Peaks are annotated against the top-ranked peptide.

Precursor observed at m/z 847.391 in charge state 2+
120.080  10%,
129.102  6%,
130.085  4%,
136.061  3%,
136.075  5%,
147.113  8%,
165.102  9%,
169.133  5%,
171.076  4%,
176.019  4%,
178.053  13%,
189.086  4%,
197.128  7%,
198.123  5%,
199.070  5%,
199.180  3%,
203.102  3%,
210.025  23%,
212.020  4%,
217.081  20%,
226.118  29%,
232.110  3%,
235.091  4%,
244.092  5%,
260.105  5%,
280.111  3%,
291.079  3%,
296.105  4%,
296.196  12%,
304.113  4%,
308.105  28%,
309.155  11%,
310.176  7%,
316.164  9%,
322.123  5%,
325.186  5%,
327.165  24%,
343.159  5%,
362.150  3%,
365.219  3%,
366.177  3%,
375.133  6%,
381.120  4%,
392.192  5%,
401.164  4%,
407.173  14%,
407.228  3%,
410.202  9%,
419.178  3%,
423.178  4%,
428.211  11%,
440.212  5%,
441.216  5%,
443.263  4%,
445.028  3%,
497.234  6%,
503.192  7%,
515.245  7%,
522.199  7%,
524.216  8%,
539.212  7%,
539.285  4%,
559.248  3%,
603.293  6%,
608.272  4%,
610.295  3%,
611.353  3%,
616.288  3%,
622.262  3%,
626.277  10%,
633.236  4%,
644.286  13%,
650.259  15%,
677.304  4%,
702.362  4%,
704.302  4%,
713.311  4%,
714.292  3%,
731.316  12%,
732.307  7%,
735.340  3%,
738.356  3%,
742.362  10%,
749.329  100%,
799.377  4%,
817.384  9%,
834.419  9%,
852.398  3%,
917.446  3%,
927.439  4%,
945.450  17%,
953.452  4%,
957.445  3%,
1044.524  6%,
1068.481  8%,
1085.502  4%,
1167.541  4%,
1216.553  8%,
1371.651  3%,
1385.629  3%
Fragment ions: y2 +ES 235.091, y3 +S 322.123, y5 +TT 524.216, y7 +PQ 749.329, y10 +PVV 1044.524, b2 +FC(cam) 308.105, b3 +V 407.173, b4 +D 522.199, b5 +Q 650.259, b8 +PVV 945.450, y2-H2O 217.081, y3-H2O 304.113, y7-H2O 731.316, y7-NH3 732.307, b5-NH3 633.236, b8-H2O 927.439, a2 280.111, a5 622.262, a8 917.446, int PVV 296.196, int PQT-H2O 309.155, int QPV 325.186, int PQT 327.165, int VDQ 343.159, int C(cam)VD 375.133, int TTSE 419.178, int PQTT 428.211, int VDQP 440.212, int C(cam)VDQ 503.192, int PQTTS 515.245, int PQTTSE 644.286, imm(F) 120.080
Proposed sequence: FC(cam)VDQPVVPQTTSES
How sure: 0.99
Chemical formula: C72H112N18O27S; Theoretical neutral mass: 1692.7665 Da; Matched intensity: 51%; Bond coverage: 8 of 14; Protein match: B-cell CLL/lymphoma 7 protein family member B (Bcl7b, Q921K9); Taxon: Mus musculus; Neutral mass: 1692.767 Da

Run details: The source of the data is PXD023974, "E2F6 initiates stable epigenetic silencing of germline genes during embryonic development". The sample was prepared from Mus musculus. Instrument | Q Exactive Plus.